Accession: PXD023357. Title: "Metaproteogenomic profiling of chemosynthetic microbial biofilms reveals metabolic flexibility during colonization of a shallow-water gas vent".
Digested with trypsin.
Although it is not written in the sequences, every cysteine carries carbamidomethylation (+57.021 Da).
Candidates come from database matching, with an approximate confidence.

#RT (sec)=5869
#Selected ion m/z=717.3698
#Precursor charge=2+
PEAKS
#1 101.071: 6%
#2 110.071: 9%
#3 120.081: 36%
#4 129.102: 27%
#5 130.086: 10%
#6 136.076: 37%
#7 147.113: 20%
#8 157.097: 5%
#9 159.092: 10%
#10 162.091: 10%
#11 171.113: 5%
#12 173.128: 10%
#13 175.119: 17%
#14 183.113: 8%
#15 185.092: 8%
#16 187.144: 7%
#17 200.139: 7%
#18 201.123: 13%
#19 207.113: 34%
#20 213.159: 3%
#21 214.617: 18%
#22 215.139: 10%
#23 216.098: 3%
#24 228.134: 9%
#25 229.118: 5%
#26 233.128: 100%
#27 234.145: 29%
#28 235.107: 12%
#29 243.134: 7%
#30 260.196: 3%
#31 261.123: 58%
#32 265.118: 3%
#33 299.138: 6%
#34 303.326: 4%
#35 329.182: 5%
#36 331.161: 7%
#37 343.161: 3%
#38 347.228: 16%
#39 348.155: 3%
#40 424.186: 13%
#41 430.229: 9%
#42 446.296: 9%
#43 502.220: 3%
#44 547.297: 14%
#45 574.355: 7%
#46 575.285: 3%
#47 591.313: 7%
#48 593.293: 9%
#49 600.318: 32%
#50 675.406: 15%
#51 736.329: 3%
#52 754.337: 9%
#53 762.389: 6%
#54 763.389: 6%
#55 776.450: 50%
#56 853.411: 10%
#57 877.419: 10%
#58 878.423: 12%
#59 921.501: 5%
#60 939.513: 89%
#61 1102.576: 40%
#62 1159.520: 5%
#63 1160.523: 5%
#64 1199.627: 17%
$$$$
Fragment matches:
147.113,y1
234.145,y2
347.228,y3
446.296,y4
574.355,y5
675.406,y6
776.450,y7
939.513,y8
1102.576,y9
1199.627,y10
600.318,y10^2
235.107,b2
129.102,y1-H2O
130.086,y1-NH3
921.501,y8-H2O
591.313,y10-H2O^2
207.113,a2
157.097,internal SP-CO
173.128,internal IS-CO
183.113,internal IS-H2O
185.092,internal SP
200.139,internal QV-CO
201.123,internal IS
213.159,internal VI
228.134,internal QV
233.128,internal PY-CO
261.123,internal PY
265.118,internal YT
329.182,internal TQV
331.161,internal TTQ
348.155,internal SPY
424.186,internal PYY
430.229,internal TTQV
754.337,internal PYYTTQ
101.071,imm Q
120.081,imm F
136.076,imm Y
Peptide matches: {"FSPYYTTQVISK": "very high, 99%"}
Mods: none | Formula: C68H100N14O20 | Matched intensity: 79%